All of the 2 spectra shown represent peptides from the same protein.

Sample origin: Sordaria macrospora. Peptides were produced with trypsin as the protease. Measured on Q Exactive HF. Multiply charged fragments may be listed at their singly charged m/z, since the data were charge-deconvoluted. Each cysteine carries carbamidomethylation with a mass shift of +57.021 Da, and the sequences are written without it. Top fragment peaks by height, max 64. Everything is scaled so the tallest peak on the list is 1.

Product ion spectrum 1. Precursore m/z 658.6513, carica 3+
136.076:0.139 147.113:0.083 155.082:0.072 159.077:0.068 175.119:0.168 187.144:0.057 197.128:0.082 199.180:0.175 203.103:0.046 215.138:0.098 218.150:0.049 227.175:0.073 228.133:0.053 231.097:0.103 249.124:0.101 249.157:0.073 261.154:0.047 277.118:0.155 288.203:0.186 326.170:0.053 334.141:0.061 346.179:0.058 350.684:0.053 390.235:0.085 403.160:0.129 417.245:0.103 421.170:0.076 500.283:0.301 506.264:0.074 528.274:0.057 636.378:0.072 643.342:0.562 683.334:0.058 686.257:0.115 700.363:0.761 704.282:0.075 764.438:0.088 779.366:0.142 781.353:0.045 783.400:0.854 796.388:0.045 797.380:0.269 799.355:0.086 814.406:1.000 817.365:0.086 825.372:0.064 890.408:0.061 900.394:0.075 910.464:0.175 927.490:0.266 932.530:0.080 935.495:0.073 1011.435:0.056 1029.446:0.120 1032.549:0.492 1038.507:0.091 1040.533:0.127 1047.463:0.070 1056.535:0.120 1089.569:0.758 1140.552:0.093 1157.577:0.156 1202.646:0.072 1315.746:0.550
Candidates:
1) GTSGSNAEITEINGPEEIR | confident, 99%
Peak labels: 175.119 -> y1 | 288.203 -> y2 | 417.245 -> y3 | 643.342 -> y5 | 700.363 -> y6 | 350.684 -> y6++ | 814.406 -> y7 | 927.490 -> y8 | 1056.535 -> y9 | 1157.577 -> y10 | 159.077 -> b2 | 704.282 -> b8 | 817.365 -> b9 | 1047.463 -> b11 | 528.274 -> y4-H2O | 683.334 -> y6-NH3 | 796.388 -> y7-H2O | 797.380 -> y7-NH3 | 910.464 -> y8-NH3 | 1140.552 -> y10-NH3 | 799.355 -> b9-H2O | 1029.446 -> b11-H2O | 155.082 -> int(GP) | 187.144 -> int(IT-CO) | 197.128 -> int(IT-H2O) | 203.103 -> int(TE-CO) | 215.138 -> int(IT) | 228.133 -> int(IN) | 231.097 -> int(TE)

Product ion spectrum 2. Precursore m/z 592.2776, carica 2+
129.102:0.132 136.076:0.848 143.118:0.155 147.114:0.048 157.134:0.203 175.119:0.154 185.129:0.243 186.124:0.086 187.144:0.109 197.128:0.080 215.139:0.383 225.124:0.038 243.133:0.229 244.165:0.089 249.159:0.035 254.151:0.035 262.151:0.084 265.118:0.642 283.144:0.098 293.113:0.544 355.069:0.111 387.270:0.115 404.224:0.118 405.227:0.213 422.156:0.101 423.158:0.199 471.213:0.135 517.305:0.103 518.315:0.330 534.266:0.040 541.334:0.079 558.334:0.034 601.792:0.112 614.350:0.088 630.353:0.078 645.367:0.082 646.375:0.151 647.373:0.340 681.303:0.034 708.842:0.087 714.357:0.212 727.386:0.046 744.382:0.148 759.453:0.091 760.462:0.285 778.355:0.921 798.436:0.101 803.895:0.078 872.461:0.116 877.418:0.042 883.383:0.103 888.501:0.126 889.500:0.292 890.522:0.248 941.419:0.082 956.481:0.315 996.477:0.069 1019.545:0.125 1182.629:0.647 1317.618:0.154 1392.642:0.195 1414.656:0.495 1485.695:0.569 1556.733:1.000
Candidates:
1) ELYPM[Oxidation]SNWK | confident, 99%
Peak labels: 147.114 -> y1 | 534.266 -> y4 | 681.303 -> y5 | 778.355 -> y6 | 941.419 -> y7 | 471.213 -> y7++ | 243.133 -> b2 | 129.102 -> y1-H2O | 714.357 -> y6-CH4SO | 877.418 -> y7-CH4SO | 225.124 -> b2-H2O | 215.139 -> a2 | 136.076 -> Imm-Y

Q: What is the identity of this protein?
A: Phospholipid/glycerol acyltransferase domain-containing protein (SMACR_07913, A0A8S8ZN72).

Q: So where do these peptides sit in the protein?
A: ELYPMSNWK (49-57), GTSGSNAEITEINGPEEIR (194-212).

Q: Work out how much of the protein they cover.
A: 3%, that is 28 of 821 residues.